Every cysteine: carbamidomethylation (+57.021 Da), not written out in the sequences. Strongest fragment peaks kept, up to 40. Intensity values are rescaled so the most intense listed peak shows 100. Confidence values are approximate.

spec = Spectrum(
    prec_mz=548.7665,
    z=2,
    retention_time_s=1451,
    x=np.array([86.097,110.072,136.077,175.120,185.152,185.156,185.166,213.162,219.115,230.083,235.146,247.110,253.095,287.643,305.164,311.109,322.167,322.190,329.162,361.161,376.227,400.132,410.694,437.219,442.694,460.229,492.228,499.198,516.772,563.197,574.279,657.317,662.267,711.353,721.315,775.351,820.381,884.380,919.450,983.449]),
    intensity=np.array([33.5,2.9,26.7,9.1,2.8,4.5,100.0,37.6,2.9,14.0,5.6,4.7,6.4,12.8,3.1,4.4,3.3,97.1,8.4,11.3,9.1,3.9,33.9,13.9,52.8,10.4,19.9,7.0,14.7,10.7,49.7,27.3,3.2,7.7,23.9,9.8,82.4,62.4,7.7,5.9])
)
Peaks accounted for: 175.120 = y_1+ +R, 322.190 = y_2+ +F, 437.219 = y_3+ +D, 574.279 = y_4+ +H, 287.643 = y_4++, 721.315 = y_5+ +M[Oxidation], 361.161 = y_5++, 884.380 = y_6+ +Y, 442.694 = y_6++, 983.449 = y_7+ +V, 492.228 = y_7++, 213.162 = b_2+ +LV, 376.227 = b_3+ +Y, 775.351 = b_6+ +M[Oxidation]HD, 305.164 = y_2-NH3+, 657.317 = y_5-CH4SO+, 329.162 = y_5-CH4SO++, 820.381 = y_6-CH4SO+, 410.694 = y_6-CH4SO++, 919.450 = y_7-CH4SO+, 460.229 = y_7-CH4SO++, 711.353 = b_6-CH4SO+, 185.166 = a_2+, 516.772 = parent-CH4SO++, 253.095 = internal-HD, 311.109 = internal-YM[Oxidation], 400.132 = internal-M[Oxidation]HD, 563.197 = internal-YM[Oxidation]HD, 86.097 = L/I immonium, 110.072 = H immonium, 136.077 = Y immonium
Proposed peptide: LVYM[Oxidation]HDFR
Estimated confidence: very strong
Other candidates: none found
PTMs: oxidation on M4; Chemical formula: C50H73N13O13S; Calculated monoisotopic mass: 1095.5172 Da; Mass error: +1.2 ppm; Share of listed intensity explained: 94%; Cleavages seen: 7 of 7; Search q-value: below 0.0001; Measured neutral mass: 1095.518 Da

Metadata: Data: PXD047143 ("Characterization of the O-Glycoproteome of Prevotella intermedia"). The specimen is from Prevotella intermedia ATCC 25611 = DSM 20706. Digest: trypsin. The measurements were made on Orbitrap Fusion Lumos.